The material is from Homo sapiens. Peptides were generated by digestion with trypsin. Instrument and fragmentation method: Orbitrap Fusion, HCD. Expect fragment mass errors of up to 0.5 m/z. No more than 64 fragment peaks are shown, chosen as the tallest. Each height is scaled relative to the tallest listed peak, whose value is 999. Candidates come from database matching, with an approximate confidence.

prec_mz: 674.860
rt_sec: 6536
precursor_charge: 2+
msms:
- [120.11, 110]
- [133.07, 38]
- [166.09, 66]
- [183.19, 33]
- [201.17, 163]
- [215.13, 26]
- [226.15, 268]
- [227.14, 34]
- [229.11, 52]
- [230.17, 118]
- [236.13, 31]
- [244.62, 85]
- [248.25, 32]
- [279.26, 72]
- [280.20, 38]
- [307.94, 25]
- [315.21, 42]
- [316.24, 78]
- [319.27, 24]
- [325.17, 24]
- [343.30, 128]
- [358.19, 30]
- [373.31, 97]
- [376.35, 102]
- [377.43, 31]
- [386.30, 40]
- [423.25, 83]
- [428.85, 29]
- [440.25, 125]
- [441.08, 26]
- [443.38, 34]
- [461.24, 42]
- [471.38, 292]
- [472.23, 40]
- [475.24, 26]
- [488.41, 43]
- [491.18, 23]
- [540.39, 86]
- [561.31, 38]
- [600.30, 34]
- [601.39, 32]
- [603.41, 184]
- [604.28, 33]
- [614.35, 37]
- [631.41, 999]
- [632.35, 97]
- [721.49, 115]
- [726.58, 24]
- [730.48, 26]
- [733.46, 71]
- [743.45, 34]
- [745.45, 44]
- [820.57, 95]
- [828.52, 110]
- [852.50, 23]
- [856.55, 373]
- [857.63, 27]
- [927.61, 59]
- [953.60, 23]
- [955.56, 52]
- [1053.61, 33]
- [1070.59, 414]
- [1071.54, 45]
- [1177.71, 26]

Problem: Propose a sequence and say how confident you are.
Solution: (tmt)-LQC(cam)PQVDLF (confidence 99%)

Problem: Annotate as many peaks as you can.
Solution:
120.11: immonium F
166.09: y1
279.26: y2
343.30: b1
443.38: a2
471.38: b2
472.23: b2 iso1
475.24: y4-18
603.41: a3
614.35: b3-17
631.41: b3
632.35: b3 iso1
828.52: a5
856.55: b5
857.63: b5 iso1
927.61: a6
955.56: b6
1053.61: b7-17
1070.59: b7
1071.54: b7 iso1